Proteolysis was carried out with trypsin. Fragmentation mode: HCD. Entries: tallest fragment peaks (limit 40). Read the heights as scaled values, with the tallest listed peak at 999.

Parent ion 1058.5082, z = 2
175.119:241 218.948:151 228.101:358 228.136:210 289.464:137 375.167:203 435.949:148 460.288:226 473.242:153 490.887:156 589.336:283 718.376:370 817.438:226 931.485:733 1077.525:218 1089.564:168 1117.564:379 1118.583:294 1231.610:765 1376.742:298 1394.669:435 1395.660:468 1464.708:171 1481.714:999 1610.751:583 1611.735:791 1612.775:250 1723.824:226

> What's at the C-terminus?
R, arginine.

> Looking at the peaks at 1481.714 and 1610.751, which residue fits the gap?
Gap of 129.037 observed, consistent with residue mass 129.043 for glutamate (E).

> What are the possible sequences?
ASSFLESYNWNVEEAITR
Match probability: 0.99

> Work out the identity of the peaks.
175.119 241 y(1)
218.948 151 none
228.101 358 b(3)-H2O
228.136 210 none
289.464 137 none
375.167 203 b(4)-H2O
435.949 148 none
460.288 226 y(4)
473.242 153 none
490.887 156 none
589.336 283 y(5)
718.376 370 y(6)
817.438 226 y(7)
931.485 733 y(8)
1077.525 218 none
1089.564 168 none
1117.564 379 y(9)
1118.583 294 none
1231.610 765 y(10)
1376.742 298 none
1394.669 435 y(11)
1395.660 468 none
1464.708 171 none
1481.714 999 y(12)
1610.751 583 y(13)
1611.735 791 none
1612.775 250 none
1723.824 226 y(14)

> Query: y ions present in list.
y1, y4, y5, y6, y7, y8, y9, y10, y11, y12, y13 and y14.